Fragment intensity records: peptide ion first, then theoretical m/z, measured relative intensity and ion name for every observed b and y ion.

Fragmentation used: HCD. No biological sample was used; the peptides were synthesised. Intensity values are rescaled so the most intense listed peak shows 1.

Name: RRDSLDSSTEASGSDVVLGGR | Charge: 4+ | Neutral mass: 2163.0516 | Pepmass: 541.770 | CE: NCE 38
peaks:
175.119 0.14 = y1
201.627 0.01 = y4^2
232.140 0.02 = y2
258.138 0.01 = b4^2
289.162 0.47 = y3
372.193 0.17 = b6^2
402.246 0.68 = y4
428.236 0.02 = b3
459.225 0.02 = b8^2
501.314 0.52 = y5
509.749 0.09 = b9^2
574.271 0.48 = b10^2
600.383 0.12 = y6
609.789 0.23 = b11^2
653.305 0.10 = b12^2
667.831 0.02 = y14^2
681.816 0.09 = b13^2
711.347 0.04 = y15^2
715.410 0.09 = y7
725.332 0.05 = b14^2
743.379 0.08 = b6
782.845 1.00 = b15^2
802.442 0.04 = y8
832.380 0.10 = b16^2
859.463 0.05 = y9
881.914 0.04 = b17^2
946.495 0.02 = y10

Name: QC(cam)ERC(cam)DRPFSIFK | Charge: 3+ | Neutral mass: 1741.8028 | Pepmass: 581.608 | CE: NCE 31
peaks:
147.113 0.67 = y1
294.181 0.32 = y2
447.763 0.09 = y7^2
503.203 0.10 = b7^2
663.343 0.10 = y10^2
668.780 0.52 = b10^2
725.322 0.94 = b11^2
738.419 0.10 = y6
798.856 1.00 = b12^2
807.879 0.26 = y12^2
849.298 0.12 = b6

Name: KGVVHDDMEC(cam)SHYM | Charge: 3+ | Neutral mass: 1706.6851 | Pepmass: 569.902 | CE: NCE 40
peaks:
150.058 0.33 = y1
186.124 0.13 = b2
261.163 0.28 = b5^2
285.192 0.26 = b3
313.122 0.83 = y2
318.677 0.23 = b6^2
376.190 1.00 = b7^2
384.261 0.78 = b4
441.711 0.11 = b8^2
450.181 0.72 = y3
506.232 0.32 = b9^2
521.319 0.25 = b5
537.213 0.23 = y4
586.247 0.08 = b10^2
636.346 0.13 = b6
662.723 0.15 = y10^2
697.243 0.34 = y5
751.373 0.27 = b7
826.286 0.20 = y6
882.414 0.14 = b8
957.326 0.14 = y7
1011.456 0.16 = b9
1072.353 0.09 = y8
1187.380 0.16 = y9
1258.519 0.05 = b11
1324.439 0.06 = y10

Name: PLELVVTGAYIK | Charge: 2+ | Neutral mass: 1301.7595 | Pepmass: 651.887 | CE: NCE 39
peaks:
147.113 0.38 = y1
211.144 1.00 = b2
260.197 0.24 = y2
340.187 0.79 = b3
423.260 0.22 = y3
453.271 0.30 = b4
494.297 0.07 = y4
551.319 0.14 = y5
552.339 0.10 = b5
652.366 0.33 = y6
751.435 0.20 = y7
850.503 0.14 = y8
963.587 0.08 = y9
1092.630 0.07 = y10
1205.714 0.02 = y11

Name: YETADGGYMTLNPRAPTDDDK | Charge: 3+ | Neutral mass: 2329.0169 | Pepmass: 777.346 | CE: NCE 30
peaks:
147.113 0.31 = y1
262.140 0.40 = y2
293.113 0.75 = b2
377.167 0.14 = y3
394.161 0.28 = b3
507.746 0.09 = y9^2
671.833 0.29 = y12^2
690.294 0.13 = y6
737.354 0.42 = y13^2
818.885 0.22 = y14^2
847.396 0.46 = y15^2
875.907 0.92 = y16^2
933.420 0.92 = y17^2
968.939 0.47 = y18^2
1014.485 0.38 = y9
1019.463 1.00 = y19^2
1083.984 0.15 = y20^2
1128.528 0.27 = y10
1342.660 0.20 = y12
1473.700 0.12 = y13

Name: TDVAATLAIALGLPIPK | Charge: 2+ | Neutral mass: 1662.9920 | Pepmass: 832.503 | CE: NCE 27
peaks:
147.113 0.04 = y1
244.166 1.00 = y2
316.150 0.11 = b3
387.187 0.13 = b4
454.302 0.45 = y4
458.225 0.16 = b5
559.272 0.06 = b6
567.386 0.22 = y5
624.408 0.45 = y6
672.356 0.10 = b7
737.492 0.31 = y7
743.393 0.18 = b8
808.529 0.49 = y8
856.477 0.12 = b9
921.613 0.52 = y9
927.515 0.21 = b10
992.650 0.64 = y10
1040.599 0.10 = b11
1097.620 0.10 = b12
1105.734 0.26 = y11
1206.782 0.38 = y12
1210.704 0.06 = b13
1277.819 0.18 = y13